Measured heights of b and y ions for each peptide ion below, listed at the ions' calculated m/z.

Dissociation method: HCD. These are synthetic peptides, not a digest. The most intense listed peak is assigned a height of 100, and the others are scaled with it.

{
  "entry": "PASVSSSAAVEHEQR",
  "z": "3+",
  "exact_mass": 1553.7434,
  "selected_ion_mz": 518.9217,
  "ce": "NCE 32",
  "peaks": [[169.097,64.0,"b2+"],[175.119,11.0,"y1+"],[256.129,38.0,"b3+"],[285.143,16.0,"y4++"],[303.178,31.0,"y2+"],[349.664,7.0,"y5++"],[355.198,7.0,"b4+"],[399.199,11.0,"y6++"],[432.220,24.0,"y3+"],[434.717,17.0,"y7++"],[442.230,3.0,"b5+"],[470.236,11.0,"y8++"],[513.752,20.0,"y9++"],[529.262,1.0,"b6+"],[557.268,28.0,"y10++"],[562.273,3.0,"b12++"],[569.279,58.0,"y4+"],[600.784,100.0,"y11++"],[616.294,4.0,"b7+"],[626.794,2.0,"b13++"],[650.318,26.0,"y12++"],[687.331,7.0,"b8+"],[690.823,1.0,"b14++"],[693.834,85.0,"y13++"],[698.322,77.0,"y5+"],[729.353,49.0,"y14++"],[758.368,8.0,"b9+"],[797.390,48.0,"y6+"],[857.436,2.0,"b10+"],[868.427,48.0,"y7+"],[939.464,26.0,"y8+"],[1026.496,26.0,"y9+"],[1113.528,16.0,"y10+"],[1200.560,33.0,"y11+"]]
}

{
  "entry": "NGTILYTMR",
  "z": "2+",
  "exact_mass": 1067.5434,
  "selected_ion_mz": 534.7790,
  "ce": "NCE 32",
  "peaks": [[172.072,14.0,"b2+"],[175.119,16.0,"y1+"],[273.119,19.0,"b3+"],[306.159,5.0,"y2+"],[342.181,2.0,"y5++"],[386.203,3.0,"b4+"],[407.207,18.0,"y3+"],[570.270,65.0,"y4+"],[683.354,100.0,"y5+"],[796.439,60.0,"y6+"],[897.486,13.0,"y7+"],[954.508,6.0,"y8+"]]
}

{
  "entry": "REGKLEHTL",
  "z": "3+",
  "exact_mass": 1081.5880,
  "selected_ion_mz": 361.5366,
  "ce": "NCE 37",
  "peaks": [[132.102,57.1,"y1+"],[233.150,22.1,"y2+"],[286.151,79.2,"b2+"],[292.679,14.3,"b5++"],[343.172,100.0,"b3+"],[370.208,19.5,"y3+"],[425.730,45.5,"b7++"],[471.267,83.1,"b4+"],[584.352,15.6,"b5+"],[713.394,27.3,"b6+"]]
}

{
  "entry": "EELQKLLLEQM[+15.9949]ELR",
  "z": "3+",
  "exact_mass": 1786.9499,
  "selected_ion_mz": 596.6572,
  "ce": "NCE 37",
  "peaks": [[175.119,52.2,"y1+"],[259.092,35.9,"b2+"],[282.644,3.3,"y4++"],[288.203,77.2,"y2+"],[346.673,3.3,"y5++"],[372.177,7.6,"b3+"],[417.246,48.9,"y3+"],[564.281,43.5,"y4+"],[628.330,100.0,"b5+"],[644.868,6.5,"y10++"],[692.340,50.0,"y5+"],[708.898,1.1,"y11++"],[741.414,22.8,"b6+"],[807.426,1.1,"b13++"],[821.382,55.4,"y6+"],[854.498,12.0,"b7+"],[934.466,28.3,"y7+"],[1047.550,19.6,"y8+"],[1096.625,26.1,"b9+"],[1160.634,10.9,"y9+"],[1288.729,3.3,"y10+"]]
}

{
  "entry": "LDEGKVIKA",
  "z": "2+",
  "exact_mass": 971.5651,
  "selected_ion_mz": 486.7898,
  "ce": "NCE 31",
  "peaks": [[218.150,59.0,"y2+"],[229.118,79.0,"b2+"],[308.213,5.0,"y6++"],[331.234,17.0,"y3+"],[358.161,10.0,"b3+"],[372.734,21.0,"y7++"],[378.219,4.0,"b7++"],[430.248,37.0,"y8++"],[430.302,10.0,"y4+"],[543.277,13.0,"b5+"],[558.397,6.0,"y5+"],[615.419,45.0,"y6+"],[642.346,89.0,"b6+"],[744.461,74.0,"y7+"],[755.430,46.0,"b7+"],[859.488,100.0,"y8+"]]
}

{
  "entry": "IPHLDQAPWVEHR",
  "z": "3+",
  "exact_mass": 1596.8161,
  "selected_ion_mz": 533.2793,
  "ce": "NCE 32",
  "peaks": [[156.593,3.0,"y2++"],[175.119,31.0,"y1+"],[211.144,9.0,"b2+"],[270.648,9.0,"y4++"],[288.661,1.0,"b5++"],[312.178,51.0,"y2+"],[348.203,12.0,"b3+"],[352.690,7.0,"b6++"],[363.688,5.0,"y5++"],[388.208,3.0,"b7++"],[412.214,89.0,"y6++"],[436.735,6.0,"b8++"],[441.220,56.0,"y3+"],[447.733,3.0,"y7++"],[461.287,4.0,"b4+"],[511.762,1.0,"y8++"],[540.289,100.0,"y4+"],[569.275,2.0,"y9++"],[576.314,10.0,"b5+"],[625.817,5.0,"y10++"],[694.347,15.0,"y11++"],[704.373,23.0,"b6+"],[726.368,62.0,"y5+"],[742.873,6.0,"y12++"],[775.410,43.0,"b7+"],[823.421,84.0,"y6+"],[894.458,5.0,"y7+"],[1022.517,2.0,"y8+"],[1058.542,5.0,"b9+"],[1137.544,5.0,"y9+"],[1250.628,3.0,"y10+"]]
}

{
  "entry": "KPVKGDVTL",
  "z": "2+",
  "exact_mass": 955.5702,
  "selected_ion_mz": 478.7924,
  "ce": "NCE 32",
  "peaks": [[132.102,62.0,"y1+"],[226.155,13.0,"b2+"],[233.150,85.0,"y2+"],[313.187,14.0,"b6++"],[325.223,38.0,"b3+"],[362.721,7.0,"b7++"],[413.245,19.0,"b8++"],[414.745,13.0,"y8++"],[453.318,8.0,"b4+"],[510.340,6.0,"b5+"],[625.367,29.0,"b6+"],[632.361,30.0,"y6+"],[724.435,60.0,"b7+"],[731.430,17.0,"y7+"],[825.483,42.0,"b8+"],[828.483,100.0,"y8+"]]
}

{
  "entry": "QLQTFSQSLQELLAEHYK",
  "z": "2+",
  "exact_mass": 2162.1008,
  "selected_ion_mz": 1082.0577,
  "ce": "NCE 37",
  "peaks": [[147.113,7.0,"y1+"],[242.150,77.0,"b2+"],[310.176,47.0,"y2+"],[370.208,59.0,"b3+"],[447.235,94.0,"y3+"],[576.278,62.0,"y4+"],[647.315,100.0,"y5+"],[760.399,82.0,"y6+"],[873.483,49.0,"y7+"],[1002.525,42.0,"y8+"],[1130.584,40.0,"y9+"],[1243.668,34.0,"y10+"],[1330.700,51.0,"y11+"],[1545.791,39.0,"y13+"]]
}

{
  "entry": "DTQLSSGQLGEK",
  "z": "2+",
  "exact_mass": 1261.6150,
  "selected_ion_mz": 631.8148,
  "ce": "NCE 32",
  "peaks": [[147.113,5.0,"y1+"],[217.082,12.0,"b2+"],[276.155,3.0,"y2+"],[333.177,20.0,"y3+"],[345.140,24.0,"b3+"],[403.206,1.0,"y8++"],[446.261,15.0,"y4+"],[458.225,8.0,"b4+"],[545.257,2.0,"b5+"],[574.320,3.0,"y5+"],[631.341,23.0,"y6+"],[718.373,33.0,"y7+"],[805.405,100.0,"y8+"],[918.489,47.0,"y9+"],[1046.548,5.0,"y10+"]]
}

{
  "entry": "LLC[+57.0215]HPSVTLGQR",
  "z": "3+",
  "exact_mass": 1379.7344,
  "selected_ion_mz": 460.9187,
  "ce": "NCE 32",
  "peaks": [[175.119,8.0,"y1+"],[227.175,6.0,"b2+"],[303.178,2.0,"y2+"],[354.679,2.0,"b6++"],[360.199,32.0,"y3+"],[387.206,3.0,"b3+"],[429.246,6.0,"y8++"],[473.283,23.0,"y4+"],[497.775,11.0,"y9++"],[524.265,6.0,"b4+"],[574.331,28.0,"y5+"],[577.790,10.0,"y10++"],[634.332,8.0,"y11++"],[673.399,8.0,"y6+"],[708.350,4.0,"b6+"],[760.431,13.0,"y7+"],[807.418,3.0,"b7+"],[857.484,100.0,"y8+"],[908.466,2.0,"b8+"],[994.543,4.0,"y9+"]]
}

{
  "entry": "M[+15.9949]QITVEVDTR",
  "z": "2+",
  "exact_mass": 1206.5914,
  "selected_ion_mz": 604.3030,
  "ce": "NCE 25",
  "peaks": [[175.119,2.0,"y1+"],[276.101,66.0,"b2+"],[276.167,40.0,"y2+"],[389.185,55.0,"b3+"],[391.194,10.0,"y3+"],[490.233,7.0,"b4+"],[490.262,9.0,"y4+"],[589.301,4.0,"b5+"],[619.305,34.0,"y5+"],[718.373,23.0,"y6+"],[817.412,2.0,"b7+"],[819.421,100.0,"y7+"],[932.505,53.0,"y8+"],[1060.563,4.0,"y9+"]]
}

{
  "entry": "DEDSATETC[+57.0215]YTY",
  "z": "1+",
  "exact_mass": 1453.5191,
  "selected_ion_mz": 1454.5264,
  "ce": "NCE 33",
  "peaks": [[182.081,7.4,"y1+"],[245.077,94.7,"b2+"],[283.129,25.3,"y2+"],[360.104,100.0,"b3+"],[446.192,28.4,"y3+"],[447.136,61.0,"b4+"],[518.173,64.2,"b5+"],[606.223,18.9,"y4+"],[619.221,97.9,"b6+"],[707.271,5.3,"y5+"],[748.263,38.9,"b7+"],[849.311,28.4,"b8+"],[1009.341,10.5,"b9+"]]
}